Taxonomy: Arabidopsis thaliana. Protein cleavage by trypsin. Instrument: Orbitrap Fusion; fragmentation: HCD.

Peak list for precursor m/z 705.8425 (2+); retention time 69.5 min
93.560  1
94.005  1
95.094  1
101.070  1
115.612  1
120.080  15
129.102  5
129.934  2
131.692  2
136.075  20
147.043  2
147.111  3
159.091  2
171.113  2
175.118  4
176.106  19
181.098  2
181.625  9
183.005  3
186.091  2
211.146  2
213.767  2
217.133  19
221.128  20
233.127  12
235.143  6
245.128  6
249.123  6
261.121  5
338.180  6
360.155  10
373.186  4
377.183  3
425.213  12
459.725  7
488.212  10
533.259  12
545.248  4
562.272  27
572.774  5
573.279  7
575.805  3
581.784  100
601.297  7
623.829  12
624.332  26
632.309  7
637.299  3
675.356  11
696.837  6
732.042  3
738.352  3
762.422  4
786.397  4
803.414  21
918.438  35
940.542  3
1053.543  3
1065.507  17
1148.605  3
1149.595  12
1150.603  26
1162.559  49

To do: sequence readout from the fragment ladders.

Neutral precursor mass: 1409.670 Da, from m/z 705.8425 at charge 2+.

y ladder as read from the C-terminus, with water plus a proton (19.018) as the base:
y1 175.118: +156.100 = R
y2 338.180: +163.062 = Y
y3 425.213: +87.033 = S
y4 562.272: +137.059 = H
y5 675.356: +113.084 = L/I
y6 803.414: +128.058 = Q
y7 918.438: +115.024 = D
y8 1065.507: +147.069 = F
y9 1162.559: +97.052 = P
How far from the last y ion to MH+? 248.12 = a mass that would fit F + T

Sequence with mass gaps: <gap 248.12>PFDQLHSYR. Read L as L or I.

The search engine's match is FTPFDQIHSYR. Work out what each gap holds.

248.12: FT, 248.116 by calculation
Calculated mass 1409.673 Da; observed 1409.670 Da.

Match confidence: confident, 99%
Assigned peaks: 101.070 is imm Q, 120.080 is imm F, 136.075 is imm Y, 175.118 is y1, 217.133 is int(PF-CO), 221.128 is a2, 245.128 is int(PF), 249.123 is b2, 338.180 is y2, 360.155 is int(PFD), 425.213 is y3, 459.725 is y7^2+, 488.212 is int(PFDQ), 533.259 is y8^2+, 545.248 is y4-NH3, 562.272 is y4, 572.774 is y9-H2O^2+, 573.279 is y9-H2O^2+ isotope, 581.784 is y9^2+, 601.297 is int(PFDQI), 632.309 is y10^2+, 675.356 is y5, 696.837 is parent-H2O^2+, 738.352 is int(PFDQIH), 803.414 is y6, 918.438 is y7, 1065.507 is y8, 1162.559 is y9